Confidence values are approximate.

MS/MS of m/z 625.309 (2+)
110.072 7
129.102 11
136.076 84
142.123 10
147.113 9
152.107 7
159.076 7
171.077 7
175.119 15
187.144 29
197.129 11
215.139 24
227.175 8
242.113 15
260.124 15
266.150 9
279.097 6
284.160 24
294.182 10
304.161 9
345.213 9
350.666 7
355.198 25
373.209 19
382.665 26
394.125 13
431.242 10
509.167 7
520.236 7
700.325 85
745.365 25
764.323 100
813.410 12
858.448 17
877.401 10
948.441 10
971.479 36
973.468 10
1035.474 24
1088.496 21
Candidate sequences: {"LTSALPM[+15.9949]SEER": "very high, 99%"}
Modified residues: oxidation on M7
Molecular formula: C51H88N14O20S
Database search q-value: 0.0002
Taxon: Drosophila melanogaster
Order taken from the database: L1-T2, P6-M7, S8-E9
Fragment matches: 175.119 is y1, 304.161 is y2, 520.236 is y4, 764.323 is y6, 382.665 is y6²⁺, 877.401 is y7, 948.441 is y8, 1035.474 is y9, 215.139 is b2, 373.209 is b4, 700.325 is y6-CH4SO, 350.666 is y6-CH4SO²⁺, 813.410 is y7-CH4SO, 971.479 is y9-CH4SO, 197.129 is b2-H2O, 284.160 is b3-H2O, 355.198 is b4-H2O, 187.144 is a2, 345.213 is a4, 159.076 is int(SA), 242.113 is int(TSA-H2O), 260.124 is int(TSA)

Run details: Species of origin: Drosophila melanogaster. The sample was digested using trypsin. Recorded with HCD fragmentation (instrument: Q Exactive).